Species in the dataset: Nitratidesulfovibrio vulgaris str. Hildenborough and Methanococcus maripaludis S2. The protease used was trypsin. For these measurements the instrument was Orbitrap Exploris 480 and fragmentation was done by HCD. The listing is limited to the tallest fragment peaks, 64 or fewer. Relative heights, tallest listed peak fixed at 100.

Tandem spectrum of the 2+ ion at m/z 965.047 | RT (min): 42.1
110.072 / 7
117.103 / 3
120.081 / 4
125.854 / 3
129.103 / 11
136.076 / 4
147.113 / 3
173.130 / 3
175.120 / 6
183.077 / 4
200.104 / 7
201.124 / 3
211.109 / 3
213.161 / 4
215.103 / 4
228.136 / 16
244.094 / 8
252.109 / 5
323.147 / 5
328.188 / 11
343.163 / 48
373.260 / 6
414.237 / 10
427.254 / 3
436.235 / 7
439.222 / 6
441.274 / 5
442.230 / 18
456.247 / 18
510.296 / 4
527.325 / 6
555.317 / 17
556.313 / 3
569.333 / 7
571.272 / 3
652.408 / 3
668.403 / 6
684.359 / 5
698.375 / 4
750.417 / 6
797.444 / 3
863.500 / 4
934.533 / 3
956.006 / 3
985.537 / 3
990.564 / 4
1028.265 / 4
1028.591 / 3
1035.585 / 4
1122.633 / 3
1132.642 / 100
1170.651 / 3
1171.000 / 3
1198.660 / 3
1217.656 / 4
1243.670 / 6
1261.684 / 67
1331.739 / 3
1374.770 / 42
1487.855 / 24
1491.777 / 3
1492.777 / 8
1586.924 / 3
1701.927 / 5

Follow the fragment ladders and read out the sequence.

At charge 2+, a precursor m/z of 965.047 gives a neutral mass of 1928.079 Da.

y series, read from the C-terminus, beginning at water plus a proton (19.018):
y1 175.120: +156.102 = R
y3 373.260: +198.140 = perhaps V + V
y(n) 750.417: +377.157 = a stretch of undetermined residues
y(n) 863.500: +113.083 = L/I
y(n) 934.533: +71.033 = A
y(n) 1035.585: +101.052 = T
y(n) 1132.642: +97.057 = P
y(n) 1261.684: +129.042 = E
y(n) 1374.770: +113.086 = L/I
y(n) 1487.855: +113.085 = L/I
y(n) 1586.924: +99.069 = V
The whole peptide (MH+) lies 342.16 above the last y ion, matching a gap consistent with R + W

Start at 1.007 (a proton) and follow the b series from the N-terminus:
b2 228.136: +227.129 = a gap consistent with A + R, or L/I + N, or Q + V
b3 343.163: +115.027 = D
b4 442.230: +99.067 = V
b5 555.317: +113.087 = L/I
b6 668.403: +113.086 = L/I
b7 797.444: +129.041 = E

What the steps support is {227.129}DVLLEPTAL{377.157}{198.140}R; they leave the rest open. Each L may be isoleucine.

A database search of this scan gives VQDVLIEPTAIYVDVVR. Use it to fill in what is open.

Gap 227.129 -> VQ (227.127)
Gap 377.157 -> YVD (377.159)
Gap 198.140 -> VV (198.137)
Its calculated mass is 1928.062 Da, and the precursor gives 1928.079.

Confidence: firm, 99%
Ions assigned: y1 = 175.12, y3 = 373.26, y6 = 750.42, y7 = 863.50, y8 = 934.53, y9 = 1035.59, y10 = 1132.64, y11 = 1261.68, y12 = 1374.77, y13 = 1487.86, y14 = 1586.92, b2 = 228.14, b3 = 343.16, b4 = 442.23, b5 = 555.32, b6 = 668.40, b7 = 797.44, y11-H2O = 1243.67, b2-NH3 = 211.11, a4 = 414.24, a5 = 527.33, VL internal = 213.16, DV internal = 215.10, QD internal = 244.09, DVL internal = 328.19, DVLI internal = 441.27, QDVL internal = 456.25, imm(Y) = 136.08